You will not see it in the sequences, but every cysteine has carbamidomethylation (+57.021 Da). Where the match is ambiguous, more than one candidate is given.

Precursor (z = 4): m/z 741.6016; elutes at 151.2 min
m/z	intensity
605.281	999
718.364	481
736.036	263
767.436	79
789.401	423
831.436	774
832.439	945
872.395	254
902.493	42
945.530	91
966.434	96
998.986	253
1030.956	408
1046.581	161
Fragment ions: y5 605.281; y6 718.364; y7 789.401; y8 902.493; b17^2 872.395; b19^2 966.434; b20^2 1030.956
Top hit: GDKVQRGDIMADGPSTDMGELALGQNMR via the M+1 peak
Probability correct: 0.60
Observed mass: 2962.377 Da (M+1 peak)

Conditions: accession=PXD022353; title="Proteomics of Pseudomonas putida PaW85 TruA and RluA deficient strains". Sample source (organism): Pseudomonas putida KT2440. Experimental condition: strain: PaW85 (KT2440 isogenic); material: whole cells; genotype: rluA deletion; medium: M9 glucose + casamino acids; time: mid-log phase. Digestion enzyme: trypsin. Source instrument: LTQ Orbitrap XL.